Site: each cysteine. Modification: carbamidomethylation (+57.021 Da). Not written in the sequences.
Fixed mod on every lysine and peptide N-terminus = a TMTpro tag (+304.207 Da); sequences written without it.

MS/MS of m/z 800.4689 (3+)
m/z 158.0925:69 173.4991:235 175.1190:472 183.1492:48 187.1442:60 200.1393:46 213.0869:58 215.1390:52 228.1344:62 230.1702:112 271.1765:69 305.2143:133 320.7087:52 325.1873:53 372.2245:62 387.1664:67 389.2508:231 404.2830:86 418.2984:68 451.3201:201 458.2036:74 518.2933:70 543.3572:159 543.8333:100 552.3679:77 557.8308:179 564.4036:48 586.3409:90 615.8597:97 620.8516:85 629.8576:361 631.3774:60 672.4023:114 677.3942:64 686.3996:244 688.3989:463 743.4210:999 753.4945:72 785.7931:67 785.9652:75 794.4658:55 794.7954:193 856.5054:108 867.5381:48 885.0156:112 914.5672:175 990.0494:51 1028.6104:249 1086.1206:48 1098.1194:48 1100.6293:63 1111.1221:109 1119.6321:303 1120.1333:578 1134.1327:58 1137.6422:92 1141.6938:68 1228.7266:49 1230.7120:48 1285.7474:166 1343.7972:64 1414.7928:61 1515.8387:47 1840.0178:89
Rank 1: VRPLNTEGSLNLLGLETIR
Match probability: 99%
Modifications: only the fixed ones | Molecular formula: C99[13C]7H184N28[15N]2O32 | Theoretical neutral mass: 2398.3868 Da | Intensity explained: 67%
Fragment matches: 743.4210 b11^2+, 175.1190 y1, 688.3989 y6, 629.8576 b9^2+, 1028.6104 y9, 686.3996 b10^2+, 389.2508 y3, 794.7954 parent-NH3^3+, 557.8308 b7^2+, 914.5672 y8, 1285.7474 y12, 543.3572 b2-NH3, 305.2143 intact tag, 885.0156 b14^2+, 856.5054 b13^2+, 586.3409 b8^2+, 1840.0178 y17, 404.2830 b1, 620.8516 b9-H2O^2+, 753.4945 b4-NH3, 518.2933 y4, 158.0925 y1-NH3, 271.1765 y2-NH3, 1141.6938 y10, 677.3942 b10-H2O^2+, 228.1344 int LN, 372.2245 y3-NH3, 1414.7928 y13, 187.1442 int TI-CO, 631.3774 y5, 794.4658 parent-H2O^3+, 325.1873 int PLN, 215.1390 int TI, 320.7087 b3-NH3^2+, 990.0494 y18-NH3^2+, 1228.7266 y11, 867.5381 b5-NH3, 1515.8387 y14, 200.1393 int LN-CO

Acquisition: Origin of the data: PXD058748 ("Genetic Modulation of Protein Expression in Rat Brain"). The sample was obtained from Rattus norvegicus. Sample details: material: whole brain. Digestion protease: trypsin. Fragment spectra were generated by HCD and measured on Orbitrap Fusion.